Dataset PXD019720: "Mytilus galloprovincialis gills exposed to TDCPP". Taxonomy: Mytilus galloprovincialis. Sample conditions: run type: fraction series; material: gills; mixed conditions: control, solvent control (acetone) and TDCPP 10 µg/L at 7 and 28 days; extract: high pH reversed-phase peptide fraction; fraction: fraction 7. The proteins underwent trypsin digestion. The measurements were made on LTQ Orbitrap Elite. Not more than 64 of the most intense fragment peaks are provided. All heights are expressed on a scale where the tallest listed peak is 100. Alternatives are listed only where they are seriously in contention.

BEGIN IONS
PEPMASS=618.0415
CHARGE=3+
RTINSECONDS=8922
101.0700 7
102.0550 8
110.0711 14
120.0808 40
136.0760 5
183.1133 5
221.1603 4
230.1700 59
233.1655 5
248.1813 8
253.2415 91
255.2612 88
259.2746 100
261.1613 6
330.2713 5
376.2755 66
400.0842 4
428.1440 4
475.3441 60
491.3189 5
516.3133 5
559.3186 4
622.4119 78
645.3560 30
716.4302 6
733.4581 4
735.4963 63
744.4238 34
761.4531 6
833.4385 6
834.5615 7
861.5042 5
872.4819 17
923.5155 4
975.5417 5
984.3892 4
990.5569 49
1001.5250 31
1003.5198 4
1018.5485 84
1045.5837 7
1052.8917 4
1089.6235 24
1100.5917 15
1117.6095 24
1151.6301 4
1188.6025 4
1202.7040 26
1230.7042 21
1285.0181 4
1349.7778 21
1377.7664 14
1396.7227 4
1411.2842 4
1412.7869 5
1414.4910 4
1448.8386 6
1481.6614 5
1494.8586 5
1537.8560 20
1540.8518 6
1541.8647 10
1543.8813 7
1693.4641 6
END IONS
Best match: (tmt)-FREVQEVLFVK(tmt) (confident, 99%)
PTMs: a TMT 6/10/11-plex tag on the N-terminus and a TMT 6/10/11-plex tag on K11
Precursor error: +0.1 ppm
Matched intensity: 63%
From protein: LTD domain-containing protein (MGAL_10B025541, A0A8B6BUK4)
Position in protein: 554-564
Order not fixed by the main ion series: F1-V4, Q5-E6
Interpreted peaks: b(6) 1018.5485; y(3) 622.4119; y(1) 376.2755; y(4) 735.4963; y(2) 475.3441; whole tag 230.1700; a(6) 990.5569; immonium F 120.0808; b(4)-NH3 744.4238; b(6)-NH3 1001.5250; b(3)-NH3 645.3560; a(8) 1202.7040; b(7) 1117.6095; a(7) 1089.6235; a(9) 1349.7778; b(8) 1230.7042; b(5)-NH3 872.4819; b(7)-NH3 1100.5917; b(9) 1377.7664; immonium E 102.0550; y(5) 834.5615; immonium Q 101.0700; internal LF 261.1613; b(4) 761.4531; b(2)-NH3 516.3133; internal LF-CO 233.1655; a(4) 733.4581; b(7)++ 559.3186